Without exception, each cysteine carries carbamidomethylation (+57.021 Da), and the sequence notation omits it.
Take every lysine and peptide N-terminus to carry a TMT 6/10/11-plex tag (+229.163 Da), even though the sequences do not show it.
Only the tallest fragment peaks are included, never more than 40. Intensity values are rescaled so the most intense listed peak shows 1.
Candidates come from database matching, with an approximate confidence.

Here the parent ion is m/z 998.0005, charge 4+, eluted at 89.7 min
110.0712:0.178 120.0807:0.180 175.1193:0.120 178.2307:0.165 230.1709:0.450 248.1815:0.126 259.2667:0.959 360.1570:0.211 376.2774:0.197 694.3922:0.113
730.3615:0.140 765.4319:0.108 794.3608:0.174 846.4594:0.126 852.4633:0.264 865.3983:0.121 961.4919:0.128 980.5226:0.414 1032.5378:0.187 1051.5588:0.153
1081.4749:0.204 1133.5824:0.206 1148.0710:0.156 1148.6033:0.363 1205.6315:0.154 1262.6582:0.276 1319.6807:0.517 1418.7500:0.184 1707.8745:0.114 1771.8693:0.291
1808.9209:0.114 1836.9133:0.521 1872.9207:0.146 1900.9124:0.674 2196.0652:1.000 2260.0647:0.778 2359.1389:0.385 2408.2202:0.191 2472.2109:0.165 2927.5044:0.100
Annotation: y1 = 175.1193, y6 = 694.3922, y7 = 765.4319, y8 = 852.4633, y10 = 980.5226, y11 = 1051.5588, y12 = 1148.6033, y13 = 1205.6315, y14 = 1262.6582, y15 = 1319.6807, y16 = 1418.7500, b6 = 794.3608, b7 = 865.3983, b9 = 1081.4749, b13 = 1771.8693, b14 = 1900.9124, b17 = 2260.0647, b18 = 2359.1389, b19 = 2472.2109, b6-CH4SO = 730.3615, b13-CH4SO = 1707.8745, b14-CH4SO = 1836.9133, b17-CH4SO = 2196.0652, b19-CH4SO = 2408.2202, a14 = 1872.9207, internal PFD = 360.1570, immonium F = 120.0807, whole tag = 230.1709
First choice: M(ox)GSGTDASEFADKEPFDVLVVGGGPAGASAAIYTAR (confidence 90%)
Calculated mass: 3987.9930 Da; Precursor error: -5.0 ppm; Explained intensity: 76%; Bond coverage: 19 of 35; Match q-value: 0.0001; Measured neutral mass: 3987.973 Da

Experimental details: The sample material stems from Bacillus subtilis PY79. Digest: trypsin. Measurements were performed with Orbitrap Fusion as the instrument.